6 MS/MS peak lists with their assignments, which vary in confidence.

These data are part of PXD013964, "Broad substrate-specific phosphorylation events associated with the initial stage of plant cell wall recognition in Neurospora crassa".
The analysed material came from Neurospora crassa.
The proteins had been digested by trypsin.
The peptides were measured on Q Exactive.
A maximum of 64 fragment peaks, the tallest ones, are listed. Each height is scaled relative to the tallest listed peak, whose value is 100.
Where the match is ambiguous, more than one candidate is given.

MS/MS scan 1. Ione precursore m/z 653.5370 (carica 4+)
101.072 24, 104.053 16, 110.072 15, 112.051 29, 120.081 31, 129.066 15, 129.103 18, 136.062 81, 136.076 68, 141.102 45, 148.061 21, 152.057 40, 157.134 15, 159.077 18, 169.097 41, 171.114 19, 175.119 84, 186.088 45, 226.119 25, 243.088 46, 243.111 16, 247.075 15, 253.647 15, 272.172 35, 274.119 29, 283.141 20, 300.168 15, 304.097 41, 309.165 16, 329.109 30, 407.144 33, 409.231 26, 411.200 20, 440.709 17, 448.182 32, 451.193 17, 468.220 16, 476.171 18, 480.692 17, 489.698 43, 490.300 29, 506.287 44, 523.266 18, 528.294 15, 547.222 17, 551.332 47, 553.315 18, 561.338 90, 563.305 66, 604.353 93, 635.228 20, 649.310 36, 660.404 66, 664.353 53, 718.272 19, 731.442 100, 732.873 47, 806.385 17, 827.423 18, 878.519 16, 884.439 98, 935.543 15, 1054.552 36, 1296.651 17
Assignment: S(ph)RT(ph)PMTGQGAPAGGQGIGYTGPPHR
Conf.: fairly high, 95%
Annotated peaks: y8 884.439, y1 175.119, imm(Y) 136.076, y5 563.305, y6 664.353, y15++ 732.873, int AGG 186.088, y4 506.287, b9-H3PO4++ 489.698, y10 1054.552, b3-H3PO4 407.144, y3 409.231, int GAP 226.119, imm(Q) 101.072, int PAGGQ 411.200, b5-H3PO4 635.228, int PAGG 283.141, y7 827.423, y13 1296.651, int PAGGQG 468.220, int GQG 243.111, imm(M) 104.053, y4++ 253.647, imm(H) 110.072

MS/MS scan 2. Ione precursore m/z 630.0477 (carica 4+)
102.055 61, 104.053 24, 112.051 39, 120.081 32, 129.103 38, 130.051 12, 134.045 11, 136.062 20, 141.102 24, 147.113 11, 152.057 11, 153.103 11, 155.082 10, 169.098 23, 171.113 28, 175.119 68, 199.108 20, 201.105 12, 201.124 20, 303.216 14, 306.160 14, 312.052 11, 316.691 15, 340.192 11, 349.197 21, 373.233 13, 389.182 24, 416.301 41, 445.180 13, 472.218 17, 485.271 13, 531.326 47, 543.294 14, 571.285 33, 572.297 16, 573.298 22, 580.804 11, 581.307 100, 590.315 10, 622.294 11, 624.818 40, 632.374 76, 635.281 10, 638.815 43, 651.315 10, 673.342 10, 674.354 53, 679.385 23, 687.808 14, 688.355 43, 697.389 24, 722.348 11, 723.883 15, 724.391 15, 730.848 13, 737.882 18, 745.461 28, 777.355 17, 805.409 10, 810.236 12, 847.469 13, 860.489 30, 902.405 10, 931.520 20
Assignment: AGSRERPS(ph)PPAGMVVPAPPSPAT(ph)K
Conf.: low, 45%
Close rivals: AGSRERPS(ph)PPAGMVVPAPPS(ph)PATK, low, 40%
Localization is not certain.
Annotated peaks, taking the likeliest candidate: imm(E) 102.055, b14-H3PO4++ 688.355, b13-H3PO4++ 638.815, y1-H2O 129.103, imm(M) 104.053, y7++ 389.182, y7-H3PO4 679.385, b12-H3PO4++ 573.298, b15-H3PO4++ 737.882, y7 777.355, y11++ 572.297, b13++ 687.808, y5-H3PO4 485.271, y9-H3PO4 847.469, b12++ 622.294, y1 147.113, y7-H3PO4++ 340.192

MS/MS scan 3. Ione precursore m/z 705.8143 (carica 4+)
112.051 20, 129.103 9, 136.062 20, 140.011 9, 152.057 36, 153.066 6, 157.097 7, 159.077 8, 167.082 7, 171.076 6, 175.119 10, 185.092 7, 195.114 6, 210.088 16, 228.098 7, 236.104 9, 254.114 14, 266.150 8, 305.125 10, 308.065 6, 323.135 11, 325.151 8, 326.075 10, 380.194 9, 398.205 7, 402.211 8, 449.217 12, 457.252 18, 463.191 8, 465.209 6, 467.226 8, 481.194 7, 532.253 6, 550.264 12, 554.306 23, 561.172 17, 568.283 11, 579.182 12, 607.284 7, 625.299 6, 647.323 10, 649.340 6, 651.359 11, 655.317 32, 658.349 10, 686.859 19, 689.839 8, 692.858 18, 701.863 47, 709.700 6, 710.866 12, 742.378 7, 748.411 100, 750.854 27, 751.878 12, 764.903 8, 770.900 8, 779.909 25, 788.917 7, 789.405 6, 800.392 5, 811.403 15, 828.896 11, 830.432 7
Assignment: ASS(ph)PSSPPAGGSTGVSSARPSS(ph)PPPPGGAR
Conf.: low, 50%
Close rivals: ASS(ph)PSSPPAGGSTGVSSARPS(ph)SPPPPGGAR, very low, 15%; ASS(ph)PSSPPAGGSTGVSS(ph)ARPSSPPPPGGAR, very low, 15%
Localization is not certain.
Annotated peaks, taking the likeliest candidate: y8 748.411, y15-H3PO4++ 701.863, y15++ 750.854, y17-H3PO4++ 779.909, y6 554.306, y5 457.252, b6-H2O 579.182, y7 651.359, y17++ 828.896, y1 175.119, b3 326.075, y14-H3PO4++ 658.349, int GV-CO 129.103, int PPAGG 380.194, int PPAGGS 467.226, int PPA 266.150, int SSAR 402.211, b4-H3PO4 325.151, b2 159.077, y18-H3PO4++ 830.432, int PS 185.092, int GV 157.097, int PS-H2O 167.082, b3-H3PO4 228.098, b3-H2O 308.065, int PP 195.114, y16++ 800.392

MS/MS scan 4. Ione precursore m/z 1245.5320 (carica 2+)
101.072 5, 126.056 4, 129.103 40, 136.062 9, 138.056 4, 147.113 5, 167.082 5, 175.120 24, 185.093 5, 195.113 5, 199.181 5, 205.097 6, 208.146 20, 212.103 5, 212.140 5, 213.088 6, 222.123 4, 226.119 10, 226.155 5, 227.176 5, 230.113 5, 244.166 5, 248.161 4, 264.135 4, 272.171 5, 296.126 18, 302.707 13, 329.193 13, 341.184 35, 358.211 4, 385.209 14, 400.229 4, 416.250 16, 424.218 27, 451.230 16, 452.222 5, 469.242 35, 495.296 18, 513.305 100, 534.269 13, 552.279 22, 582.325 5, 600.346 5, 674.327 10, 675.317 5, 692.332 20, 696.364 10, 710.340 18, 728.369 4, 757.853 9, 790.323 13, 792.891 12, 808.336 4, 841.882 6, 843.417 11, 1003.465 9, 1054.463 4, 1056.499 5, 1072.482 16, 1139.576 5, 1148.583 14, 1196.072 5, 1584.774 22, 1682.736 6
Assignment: AST(ph)PDKQPPSSFMLENS(ph)PPATK
Conf.: very low, 20%
Close rivals: AST(ph)PDKQPPSS(ph)FMLENSPPATK, very low, 20%; AST(ph)PDKQPPS(ph)SFMLENSPPATK, very low, 15%; AS(ph)TPDKQPPSSFMLENS(ph)PPATK, very low, 10%
Localization is not certain.
Annotated peaks, taking the likeliest candidate: y5 513.305, y1-H2O 129.103, int PDKQ 469.242, int PDK 341.184, y15-H3PO4 1584.774, b7-H3PO4 710.340, y5-H2O 495.296, y4 416.250, b7-H2O 790.323, y15-H3PO4++ 792.891, y7-H3PO4 696.364, y15++ 841.882, y15 1682.736, y6-H3PO4 582.325, y1 147.113, imm(Q) 101.072, b7 808.336, y2 248.161

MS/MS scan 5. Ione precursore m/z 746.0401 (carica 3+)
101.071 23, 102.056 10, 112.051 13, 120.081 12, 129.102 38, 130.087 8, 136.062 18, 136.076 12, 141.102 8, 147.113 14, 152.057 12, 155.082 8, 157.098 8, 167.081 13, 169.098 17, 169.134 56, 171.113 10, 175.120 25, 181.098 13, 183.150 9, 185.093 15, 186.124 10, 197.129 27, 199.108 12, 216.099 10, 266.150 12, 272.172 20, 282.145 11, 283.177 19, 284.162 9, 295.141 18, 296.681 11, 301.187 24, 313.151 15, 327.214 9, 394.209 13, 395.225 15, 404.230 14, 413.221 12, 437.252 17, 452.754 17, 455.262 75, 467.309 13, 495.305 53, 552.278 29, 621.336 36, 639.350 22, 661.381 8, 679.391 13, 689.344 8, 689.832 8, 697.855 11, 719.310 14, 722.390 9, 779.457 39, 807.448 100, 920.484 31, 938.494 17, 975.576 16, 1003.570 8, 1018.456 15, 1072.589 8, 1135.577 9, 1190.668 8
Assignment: GRLPAPSQPVSQPTTPS(ph)PGPGK
Conf.: fairly high, 90%
Close rivals: GRLPAPSQPVSQPTT(ph)PSPGPGK, very low, 5%
Localization is not certain.
Annotated peaks, taking the likeliest candidate: b8 807.448, y5 455.262, int PV-CO 169.134, b5 495.305, a8 779.457, y1-H2O 129.102, y7-H3PO4 621.336, y10-H3PO4 920.484, int PV 197.129, y3 301.187, imm(Q) 101.071, y3-H2O 283.177, int PSQ-H2O 295.141, int PA 169.098, b9++ 452.754, a10 975.576, int PSQ 313.151, int PS 185.093, b8-H2O++ 395.225, y10 1018.456, y7 719.310, y1 147.113, b8++ 404.230, int PT-H2O 181.098, b7 679.391, int PS-H2O 167.081, a5 467.309, int PAP 266.150, int PT 199.108, b6++ 296.681, int PT-CO 171.113, int SQ 216.099, y2-H2O 186.124, y8-H3PO4 722.390, b3 327.214, y12-H3PO4 1135.577, y3-NH3 284.162, b7-H2O 661.381, y1-NH3 130.087, int PS-CO 157.098, b11-H2O 1072.589, b10 1003.570, int PG 155.082, int PA-CO 141.102

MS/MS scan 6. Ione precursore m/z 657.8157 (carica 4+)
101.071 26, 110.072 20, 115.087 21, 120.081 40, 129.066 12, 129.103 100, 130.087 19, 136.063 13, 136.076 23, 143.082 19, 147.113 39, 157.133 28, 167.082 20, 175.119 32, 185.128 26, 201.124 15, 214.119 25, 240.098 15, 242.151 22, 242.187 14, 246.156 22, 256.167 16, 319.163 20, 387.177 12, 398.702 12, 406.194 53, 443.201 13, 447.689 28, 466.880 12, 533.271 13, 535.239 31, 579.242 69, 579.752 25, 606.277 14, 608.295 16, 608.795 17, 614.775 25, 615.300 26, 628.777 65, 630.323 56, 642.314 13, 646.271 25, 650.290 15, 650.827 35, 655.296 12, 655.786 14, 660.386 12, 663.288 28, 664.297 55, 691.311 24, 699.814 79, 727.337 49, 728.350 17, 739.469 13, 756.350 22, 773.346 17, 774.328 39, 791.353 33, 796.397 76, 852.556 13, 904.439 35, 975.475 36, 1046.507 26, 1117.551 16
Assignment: RKS(ph)M(ox)TNTGANVAALAAALQQESGDK
Conf.: low, 45%
Close rivals: RKSM(ox)TNT(ph)GANVAALAAALQQESGDK, very low, 25%; RKSM(ox)T(ph)NTGANVAALAAALQQESGDK, very low, 25%
Localization is not certain.
Annotated peaks, taking the likeliest candidate: y1-H2O 129.103, b13++ 699.814, b10++ 579.242, b11++ 628.777, b12++ 664.297, y4 406.194, y7-NH3 774.328, y1 147.113, y9 975.475, b13-H3PO4++ 650.827, y8 904.439, y7 791.353, y5 535.239, y6 663.288, int AL-CO 157.133, y10 1046.507, int AL 185.128, imm(Q) 101.071, y6-NH3 646.271, int NV 214.119, b14++ 756.350, int LQ 242.151, int AA-CO 115.087, y3 319.163, int AA 143.082, y1-NH3 130.087, y7-H2O 773.346, int AAL 256.167, y11 1117.551, b12-NH3++ 655.786, b12+++ 443.201, int GA 129.066, b12-H2O++ 655.296, b13+++ 466.880, y7-H2O++ 387.177